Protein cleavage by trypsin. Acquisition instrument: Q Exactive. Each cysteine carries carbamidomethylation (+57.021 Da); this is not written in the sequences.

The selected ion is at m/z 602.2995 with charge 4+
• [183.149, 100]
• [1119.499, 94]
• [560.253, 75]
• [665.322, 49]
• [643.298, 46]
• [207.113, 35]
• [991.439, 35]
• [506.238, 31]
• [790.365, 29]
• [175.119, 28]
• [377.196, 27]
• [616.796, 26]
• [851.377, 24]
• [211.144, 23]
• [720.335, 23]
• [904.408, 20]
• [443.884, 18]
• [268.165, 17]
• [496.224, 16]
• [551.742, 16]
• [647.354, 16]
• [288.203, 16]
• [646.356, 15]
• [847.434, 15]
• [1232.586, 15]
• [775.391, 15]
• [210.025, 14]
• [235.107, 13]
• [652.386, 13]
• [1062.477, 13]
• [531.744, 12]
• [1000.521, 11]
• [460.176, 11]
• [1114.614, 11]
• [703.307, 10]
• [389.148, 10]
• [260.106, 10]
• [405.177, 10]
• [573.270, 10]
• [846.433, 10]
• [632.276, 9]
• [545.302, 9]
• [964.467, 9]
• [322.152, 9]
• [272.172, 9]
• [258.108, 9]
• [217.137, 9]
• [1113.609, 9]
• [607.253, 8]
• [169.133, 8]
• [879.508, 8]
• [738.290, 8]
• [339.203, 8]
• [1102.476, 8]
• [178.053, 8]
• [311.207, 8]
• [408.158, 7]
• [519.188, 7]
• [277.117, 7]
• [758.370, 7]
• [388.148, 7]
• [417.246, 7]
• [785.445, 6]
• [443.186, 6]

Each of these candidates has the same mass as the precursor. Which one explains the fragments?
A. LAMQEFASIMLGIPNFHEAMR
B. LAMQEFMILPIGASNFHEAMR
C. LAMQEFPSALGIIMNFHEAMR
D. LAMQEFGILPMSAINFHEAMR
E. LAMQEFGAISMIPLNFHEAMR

Selected: B, LAMQEFMILPIGASNFHEAMR.

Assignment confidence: very high
Explained peaks:
y1: 175.119
y3: 377.196
y4: 506.238
y5: 643.298
y5²⁺: 322.152
y6: 790.365
y7: 904.408
y8: 991.439
y8²⁺: 496.224
y9: 1062.477
y9²⁺: 531.744
y10: 1119.499
y10²⁺: 560.253
y11: 1232.586
y11²⁺: 616.796
y12²⁺: 665.322
y12³⁺: 443.884
b5: 573.270
b6: 720.335
b7: 851.377
b8: 964.467
y10-NH3: 1102.476
y10-NH3²⁺: 551.742
b6-NH3: 703.307
internal-LP-CO: 183.149
internal-LP: 211.144
internal-QE: 258.108
internal-MQ: 260.106
internal-PIG: 268.165
internal-EF: 277.117
internal-PIGA: 339.203
internal-MQE: 389.148
internal-QEF: 405.177
internal-EFM: 408.158